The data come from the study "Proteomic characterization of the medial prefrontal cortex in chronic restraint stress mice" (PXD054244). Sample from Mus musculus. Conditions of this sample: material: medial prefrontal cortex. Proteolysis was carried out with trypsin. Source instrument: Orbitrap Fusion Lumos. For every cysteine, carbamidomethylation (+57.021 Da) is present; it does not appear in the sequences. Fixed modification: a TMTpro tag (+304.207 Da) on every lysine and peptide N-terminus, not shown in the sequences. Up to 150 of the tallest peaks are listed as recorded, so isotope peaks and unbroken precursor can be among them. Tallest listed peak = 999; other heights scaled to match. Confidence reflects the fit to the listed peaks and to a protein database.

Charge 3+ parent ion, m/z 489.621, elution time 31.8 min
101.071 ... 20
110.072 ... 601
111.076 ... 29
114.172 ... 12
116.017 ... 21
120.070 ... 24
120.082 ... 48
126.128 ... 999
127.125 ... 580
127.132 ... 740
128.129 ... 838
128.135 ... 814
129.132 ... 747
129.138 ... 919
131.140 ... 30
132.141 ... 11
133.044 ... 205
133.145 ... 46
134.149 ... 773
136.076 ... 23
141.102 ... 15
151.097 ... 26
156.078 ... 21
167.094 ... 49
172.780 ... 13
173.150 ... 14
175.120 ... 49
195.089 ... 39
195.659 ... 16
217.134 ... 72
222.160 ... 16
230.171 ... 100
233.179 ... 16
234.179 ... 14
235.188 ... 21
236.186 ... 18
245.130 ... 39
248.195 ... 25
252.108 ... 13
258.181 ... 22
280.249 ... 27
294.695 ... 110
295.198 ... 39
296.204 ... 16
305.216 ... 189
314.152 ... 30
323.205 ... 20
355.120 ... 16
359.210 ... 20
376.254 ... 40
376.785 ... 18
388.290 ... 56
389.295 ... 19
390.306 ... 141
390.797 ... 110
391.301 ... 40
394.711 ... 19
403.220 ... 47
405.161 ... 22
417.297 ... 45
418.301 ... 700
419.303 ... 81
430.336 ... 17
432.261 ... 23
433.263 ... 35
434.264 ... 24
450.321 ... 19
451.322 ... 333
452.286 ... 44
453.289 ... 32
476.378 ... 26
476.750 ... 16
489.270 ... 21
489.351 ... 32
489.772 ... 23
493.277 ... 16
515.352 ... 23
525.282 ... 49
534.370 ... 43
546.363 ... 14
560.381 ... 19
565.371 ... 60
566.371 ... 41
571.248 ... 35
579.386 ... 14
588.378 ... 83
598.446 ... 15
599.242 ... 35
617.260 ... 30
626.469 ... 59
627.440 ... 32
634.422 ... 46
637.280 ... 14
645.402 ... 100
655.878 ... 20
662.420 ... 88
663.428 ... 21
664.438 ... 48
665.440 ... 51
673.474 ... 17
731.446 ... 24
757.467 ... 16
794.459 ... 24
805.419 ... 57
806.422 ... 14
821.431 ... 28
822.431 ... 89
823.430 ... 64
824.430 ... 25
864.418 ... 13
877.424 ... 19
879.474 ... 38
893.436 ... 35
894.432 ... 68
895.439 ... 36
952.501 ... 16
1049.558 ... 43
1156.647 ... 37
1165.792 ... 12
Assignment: LPFCGHK (very strong, 99%)
Mods: only the fixed ones
Chemical formula: C55[13C]14H109N13[15N]4O15S
Calculated monoisotopic mass: 1465.8361 Da
Bonds covered: 6 of 6
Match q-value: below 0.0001
From protein: WD repeat domain phosphoinositide-interacting protein 2 (Wipi2, Q80W47)
Location: 307-313
Taxon: Mus musculus
Precursor neutral mass: 1465.841 Da
Order taken from the database: none
Ion assignments:
126.13: tag reporter
129.14: tag reporter
128.13: tag reporter
128.14: tag reporter
134.15: tag reporter
129.13: tag reporter
127.13: tag reporter
418.30: b1
110.07: imm. H
127.13: tag reporter
451.32: y1
133.04: imm. C(cam)
305.22: cleaved tag
390.31: a1
294.70: y2²⁺
645.40: y3
662.42: b3
588.38: y2
419.30: b1 iso1
217.13: internal-PF-CO
525.28: y6²⁺
167.09: internal-GH-CO
120.08: imm. F
403.22: y4²⁺
133.15: tag reporter
634.42: a3
1049.56: y6
245.13: internal-PF
295.20: y2²⁺ iso1
195.09: internal-GH
879.47: b5
599.24: internal-PFCGH
131.14: tag reporter
111.08: imm. H iso1
515.35: b2
405.16: internal-PFC
663.43: b3 iso1
323.21: y3²⁺
394.71: y4-NH3²⁺
355.12: internal-CGH
476.75: y5²⁺
952.50: y5
132.14: tag reporter